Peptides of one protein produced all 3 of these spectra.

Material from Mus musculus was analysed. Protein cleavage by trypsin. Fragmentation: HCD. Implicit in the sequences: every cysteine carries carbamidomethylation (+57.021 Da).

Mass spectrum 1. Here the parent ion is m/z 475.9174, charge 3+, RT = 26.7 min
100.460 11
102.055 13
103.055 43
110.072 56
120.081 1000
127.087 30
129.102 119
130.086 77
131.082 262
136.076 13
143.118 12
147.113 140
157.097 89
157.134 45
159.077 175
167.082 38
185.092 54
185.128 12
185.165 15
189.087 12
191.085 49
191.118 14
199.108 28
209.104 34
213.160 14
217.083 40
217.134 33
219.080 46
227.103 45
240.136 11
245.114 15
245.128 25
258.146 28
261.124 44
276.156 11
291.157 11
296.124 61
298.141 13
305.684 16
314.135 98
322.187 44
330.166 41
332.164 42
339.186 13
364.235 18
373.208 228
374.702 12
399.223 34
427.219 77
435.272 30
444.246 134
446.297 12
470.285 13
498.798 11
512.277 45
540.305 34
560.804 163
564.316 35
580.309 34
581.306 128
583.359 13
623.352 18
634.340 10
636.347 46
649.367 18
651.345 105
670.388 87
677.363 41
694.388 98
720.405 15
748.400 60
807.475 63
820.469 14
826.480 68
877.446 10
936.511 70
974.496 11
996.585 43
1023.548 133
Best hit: SAFPSEILHAPEK, almost certain, 99%
Peak labels: 102.055 [imm. E], 110.072 [imm. H], 120.081 [imm. F], 129.102 [y1-18], 130.086 [y1-17], 131.082 [a2], 147.113 [y1], 157.097 [PS-28 internal], 159.077 [b2], 167.082 [PS-18 internal], 185.092 [PS internal], 189.087 [SE-28 internal], 199.108 [PE-28 internal], 209.104 [HA internal], 217.083 [SE internal], 217.134 [FP-28 internal], 227.103 [PE internal], 245.128 [FP internal], 258.146 [y2-18], 276.156 [y2], 291.157 [y5^2], 296.124 [PSE-18 internal], 298.141 [APE internal], 314.135 [PSE internal], 322.187 [LHA internal], 330.166 [SEI internal], 339.186 [y6-17^2], 364.235 [ILH internal], 373.208 [y3], 427.219 [y4-17], 435.272 [ILHA internal], 444.246 [y4], 512.277 [y9^2], 540.305 [PSEIL internal], 560.804 [y10^2], 581.306 [y5], 634.340 [y11^2], 677.363 [y6-17], 694.388 [y6], 807.475 [y7], 936.511 [y8], 1023.548 [y9]

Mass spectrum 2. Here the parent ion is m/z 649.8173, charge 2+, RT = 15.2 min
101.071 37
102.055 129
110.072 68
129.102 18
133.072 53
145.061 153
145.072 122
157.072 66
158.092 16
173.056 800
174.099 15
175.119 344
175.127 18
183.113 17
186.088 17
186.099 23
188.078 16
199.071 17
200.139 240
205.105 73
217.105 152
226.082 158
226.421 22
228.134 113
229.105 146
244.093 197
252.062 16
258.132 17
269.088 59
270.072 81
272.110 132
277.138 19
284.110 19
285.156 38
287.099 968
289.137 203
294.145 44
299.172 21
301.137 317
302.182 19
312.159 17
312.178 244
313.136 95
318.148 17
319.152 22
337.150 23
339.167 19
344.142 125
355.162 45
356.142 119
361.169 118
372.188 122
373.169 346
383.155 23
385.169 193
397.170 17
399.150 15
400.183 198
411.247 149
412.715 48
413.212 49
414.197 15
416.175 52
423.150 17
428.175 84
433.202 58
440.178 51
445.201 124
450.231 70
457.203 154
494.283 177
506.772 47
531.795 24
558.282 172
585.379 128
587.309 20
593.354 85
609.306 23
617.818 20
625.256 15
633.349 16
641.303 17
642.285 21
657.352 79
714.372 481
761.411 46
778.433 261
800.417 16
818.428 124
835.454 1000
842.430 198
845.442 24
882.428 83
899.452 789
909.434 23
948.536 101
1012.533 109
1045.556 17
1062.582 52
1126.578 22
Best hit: [Carbamyl]-ENLGQGVM[Oxidation]VHR, highly likely, 90%
Peak labels: 101.071 [imm. Q], 102.055 [imm. E], 110.072 [imm. H], 145.061 [a1], 158.092 [y1-17], 173.056 [b1], 175.119 [y1], 186.088 [GQ internal], 200.139 [NL-28 internal], 228.134 [NL internal], 269.088 [b2-18], 270.072 [b2-17], 285.156 [NLG internal], 287.099 [b2], 299.172 [LGQ internal], 312.178 [y2], 372.188 [a3], 383.155 [b3-17], 400.183 [b3], 411.247 [y3], 413.212 [NLGQ internal], 440.178 [b4-17], 450.231 [y8^2], 457.203 [b4], 494.283 [y4-64], 506.772 [y9^2], 558.282 [y4], 593.354 [y5-64], 617.818 [precursor-64^2], 625.256 [b6-17], 641.303 [precursor-17^2], 642.285 [b6], 657.352 [y5], 714.372 [y6], 778.433 [y7-64], 835.454 [y8-64], 842.430 [y7], 882.428 [y8-17], 899.452 [y8], 948.536 [y9-64], 1012.533 [y9], 1062.582 [y10-64], 1126.578 [y10]

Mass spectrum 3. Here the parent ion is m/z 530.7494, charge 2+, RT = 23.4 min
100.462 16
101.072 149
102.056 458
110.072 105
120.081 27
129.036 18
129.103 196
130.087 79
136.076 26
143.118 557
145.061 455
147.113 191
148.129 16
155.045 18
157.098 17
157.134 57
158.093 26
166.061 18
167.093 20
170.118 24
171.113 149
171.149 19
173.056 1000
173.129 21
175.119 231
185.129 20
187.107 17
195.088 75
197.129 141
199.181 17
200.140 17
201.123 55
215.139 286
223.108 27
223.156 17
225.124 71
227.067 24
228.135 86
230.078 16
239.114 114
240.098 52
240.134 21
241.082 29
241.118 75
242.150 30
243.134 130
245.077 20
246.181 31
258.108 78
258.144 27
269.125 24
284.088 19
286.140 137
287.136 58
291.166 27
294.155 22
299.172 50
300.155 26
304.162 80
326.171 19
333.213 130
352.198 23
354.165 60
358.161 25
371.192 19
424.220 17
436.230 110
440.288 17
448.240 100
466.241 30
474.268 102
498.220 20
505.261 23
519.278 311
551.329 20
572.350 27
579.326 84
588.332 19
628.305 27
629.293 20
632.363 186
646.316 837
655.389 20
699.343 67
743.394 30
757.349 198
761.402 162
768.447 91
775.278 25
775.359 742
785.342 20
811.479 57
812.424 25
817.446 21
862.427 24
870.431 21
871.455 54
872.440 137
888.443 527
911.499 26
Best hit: [Carbamyl]-ELEDGGLER, highly likely, 90%
Peak labels: 102.056 [imm. E], 143.118 [GL-28 internal], 145.061 [a1], 158.093 [y1-17], 171.113 [GL internal], 173.056 [b1], 175.119 [y1], 215.139 [LE-28 internal], 225.124 [LE-18 internal], 227.067 [ED-18 internal], 228.135 [GGL internal], 230.078 [DGG internal], 243.134 [LE internal], 245.077 [ED internal], 258.144 [a2], 286.140 [b2], 287.136 [y2-17], 300.155 [GLE internal], 304.162 [y2], 358.161 [LED internal], 474.268 [y4], 628.305 [y6-18], 629.293 [y6-17], 646.316 [y6], 775.359 [y7], 870.431 [y8-18], 888.443 [y8]

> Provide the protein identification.
Epoxide hydrolase 1 (Ephx1, Q9D379).

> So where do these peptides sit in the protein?
ELEDGGLER (339-347), ENLGQGVMVHR (376-386), SAFPSEILHAPEK (399-411).

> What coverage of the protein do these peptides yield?
Of 455 residues, they cover 33 (7%).